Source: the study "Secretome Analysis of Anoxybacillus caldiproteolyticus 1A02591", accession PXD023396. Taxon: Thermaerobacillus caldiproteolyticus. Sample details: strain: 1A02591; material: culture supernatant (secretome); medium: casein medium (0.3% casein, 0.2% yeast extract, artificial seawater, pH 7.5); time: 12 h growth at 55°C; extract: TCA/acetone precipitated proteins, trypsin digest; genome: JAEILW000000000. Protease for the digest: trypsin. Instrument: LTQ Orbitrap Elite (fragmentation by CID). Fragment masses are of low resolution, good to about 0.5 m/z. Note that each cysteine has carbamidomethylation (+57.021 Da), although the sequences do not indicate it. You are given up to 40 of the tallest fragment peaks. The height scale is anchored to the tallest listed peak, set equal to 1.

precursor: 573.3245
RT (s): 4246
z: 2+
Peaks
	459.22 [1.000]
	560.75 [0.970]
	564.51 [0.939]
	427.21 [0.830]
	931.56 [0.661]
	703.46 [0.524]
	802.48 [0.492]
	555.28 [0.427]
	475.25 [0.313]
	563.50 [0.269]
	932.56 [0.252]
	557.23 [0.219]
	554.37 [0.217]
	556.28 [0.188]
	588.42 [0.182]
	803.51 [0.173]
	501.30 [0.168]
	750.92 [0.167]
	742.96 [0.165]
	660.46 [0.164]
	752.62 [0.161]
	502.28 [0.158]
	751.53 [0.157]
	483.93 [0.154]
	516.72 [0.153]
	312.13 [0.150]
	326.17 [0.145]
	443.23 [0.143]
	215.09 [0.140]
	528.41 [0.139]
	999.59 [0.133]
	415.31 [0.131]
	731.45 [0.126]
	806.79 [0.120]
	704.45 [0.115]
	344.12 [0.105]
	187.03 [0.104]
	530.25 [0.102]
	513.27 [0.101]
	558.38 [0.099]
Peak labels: 475.25 y4 | 588.42 y5 +L | 703.46 y6 +D | 802.48 y7 +V | 931.56 y8 +E | 215.09 b2 +LT | 344.12 b3 +E | 443.23 b4 +V | 999.59 b9 | 326.17 b3-H2O | 415.31 a4 | 564.51 p-H2O++ | 704.45 y6 M+1 | 803.51 y7 M+1 | 932.56 y8 M+1
Peptide: LTEVDLSQIK (near certain)
Calculated mass: 1144.6340 Da
Error: +0.4 ppm
Cleavages seen: 6 of 9
Protein match: Aminomethyltransferase (gcvT, A0A7V9Z3M7)
Location: 158-167
Order not shown by the fragments: L1-T2, S7-I9